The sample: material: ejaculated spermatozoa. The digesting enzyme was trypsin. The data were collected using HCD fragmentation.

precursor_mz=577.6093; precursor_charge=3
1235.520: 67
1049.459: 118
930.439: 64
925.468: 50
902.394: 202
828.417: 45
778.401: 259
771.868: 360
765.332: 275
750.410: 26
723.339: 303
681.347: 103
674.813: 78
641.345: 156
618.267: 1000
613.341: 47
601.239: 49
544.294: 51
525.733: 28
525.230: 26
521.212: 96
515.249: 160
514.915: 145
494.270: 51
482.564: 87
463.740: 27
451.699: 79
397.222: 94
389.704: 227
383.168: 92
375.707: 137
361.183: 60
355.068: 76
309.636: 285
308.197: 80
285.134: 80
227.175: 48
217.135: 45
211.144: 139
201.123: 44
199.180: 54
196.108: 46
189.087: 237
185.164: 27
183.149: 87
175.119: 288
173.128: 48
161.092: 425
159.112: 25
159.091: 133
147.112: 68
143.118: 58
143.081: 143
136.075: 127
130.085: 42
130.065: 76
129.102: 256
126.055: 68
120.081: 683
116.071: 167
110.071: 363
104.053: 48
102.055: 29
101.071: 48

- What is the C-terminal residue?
  Arginine (R)

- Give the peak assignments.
  - 175.12: y1 +R
- 361.18: y3 +AD
- 521.21: y4 +C(cam)
- 618.27: y5 +P
- 309.64: y5^2
- 765.33: y6 +F
- 383.17: y6^2
- 902.39: y7 +H
- 451.70: y7^2
- 1049.46: y8 +F
- 525.23: y8^2
- 674.81: y10^2 +LW
- 723.34: y11^2 +P
- 482.56: y11^3
- 771.87: y12^2 +P
- 514.92: y12^3
- 189.09: b2 +TS
- 601.24: y5-17
- 161.09: a2
- 183.15: int. PL-28
- 211.14: int. PL
- 285.13: int. FH
- 308.20: int. PPL
- 397.22: int. PLW
- 544.29: int. PLWF
- 641.35: int. PPLWF
- 681.35: int. PLWFH
- 778.40: int. PPLWFH
- 828.42: int. PLWFHF
- 110.07: H immonium
- 120.08: F immonium
- 159.09: W immonium
- 515.25: y12^3 iso1
- 525.73: y8^2 iso1

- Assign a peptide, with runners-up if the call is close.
  TSPPLWFHFPC(cam)ADR
Conf.: 99%